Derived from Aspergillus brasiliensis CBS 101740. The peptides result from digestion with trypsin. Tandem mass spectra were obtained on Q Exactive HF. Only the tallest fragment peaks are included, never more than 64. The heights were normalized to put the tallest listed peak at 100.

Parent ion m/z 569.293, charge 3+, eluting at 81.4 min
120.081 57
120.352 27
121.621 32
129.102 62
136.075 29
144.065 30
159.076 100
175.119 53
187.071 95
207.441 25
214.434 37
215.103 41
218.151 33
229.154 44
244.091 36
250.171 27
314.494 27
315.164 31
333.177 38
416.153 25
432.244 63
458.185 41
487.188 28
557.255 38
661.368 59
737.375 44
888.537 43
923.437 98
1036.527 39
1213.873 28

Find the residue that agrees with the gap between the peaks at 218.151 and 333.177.
The spacing comes out at 115.026. That corresponds to aspartate (D), residue mass 115.027.

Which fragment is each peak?
y2 218.151; y3 333.177; y4 432.244; y7 737.375; y9 923.437; y10 1036.527; b2 187.071; b3 244.091; b5 458.185; b6 557.255; y1-H2O 129.102; y3-H2O 315.164; a2 159.076; internal-VD 215.103; F immonium 120.081

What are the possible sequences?
DAGVDVIIGEASFVDAK (prob. 0.99)

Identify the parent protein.
FAD/NAD(P)-binding domain-containing protein (ASPBRDRAFT_56657, A0A1L9UDZ1), residues 118 to 134.